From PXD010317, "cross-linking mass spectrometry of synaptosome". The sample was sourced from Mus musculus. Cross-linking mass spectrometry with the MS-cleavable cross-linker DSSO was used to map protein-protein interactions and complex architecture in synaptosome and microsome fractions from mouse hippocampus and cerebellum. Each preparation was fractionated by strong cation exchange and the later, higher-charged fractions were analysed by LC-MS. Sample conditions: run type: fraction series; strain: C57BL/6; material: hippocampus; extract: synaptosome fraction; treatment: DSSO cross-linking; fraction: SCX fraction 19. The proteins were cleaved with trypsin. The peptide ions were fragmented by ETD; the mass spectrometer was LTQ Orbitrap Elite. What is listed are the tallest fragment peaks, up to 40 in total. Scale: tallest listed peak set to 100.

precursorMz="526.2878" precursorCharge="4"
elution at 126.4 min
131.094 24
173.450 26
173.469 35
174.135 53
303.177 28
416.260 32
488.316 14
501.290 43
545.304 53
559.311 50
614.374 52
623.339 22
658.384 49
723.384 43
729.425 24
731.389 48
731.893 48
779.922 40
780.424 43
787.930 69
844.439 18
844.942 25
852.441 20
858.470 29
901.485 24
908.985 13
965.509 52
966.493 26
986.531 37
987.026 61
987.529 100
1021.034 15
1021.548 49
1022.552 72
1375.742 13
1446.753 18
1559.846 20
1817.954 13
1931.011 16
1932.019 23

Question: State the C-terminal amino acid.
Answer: Lysine (K)

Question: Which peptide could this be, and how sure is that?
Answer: {"REIEIAEQDMSALISLRK": 0.99}

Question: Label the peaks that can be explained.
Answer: 131.09: z1 | 174.14: c1 | 303.18: c2 | 416.26: c3 | 488.32: z4+H | 545.30: c4 | 559.31: z10 2+ | 623.34: z11 2+ | 658.38: c5 | 723.38: z13 2+ | 729.43: c6 | 779.92: z14 2+ | 780.42: z14 2+ isotope | 844.44: z15 2+ | 844.94: z15 2+ isotope | 852.44: c15 2+ | 858.47: c7 | 908.99: c16 2+ | 965.51: z17 2+ | 986.53: c8 | 987.03: c17 2+ | 987.53: c17 2+ isotope | 1446.75: z13+H | 1559.85: z14+H | 1931.01: z17+H | 1932.02: z17+H isotope

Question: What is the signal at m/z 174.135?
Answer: The ion c1 accounts for m/z 174.135: the first residue (R), charge 1+.

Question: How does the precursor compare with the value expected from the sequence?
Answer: The calculated m/z is 526.2873, so the error is +0.9 ppm.

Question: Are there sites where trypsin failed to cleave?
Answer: Missed after R1 and R17; count 2.

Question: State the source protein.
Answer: S-adenosylhomocysteine hydrolase-like protein 1 (Ahcyl1, Q80SW1), residues 118 to 135.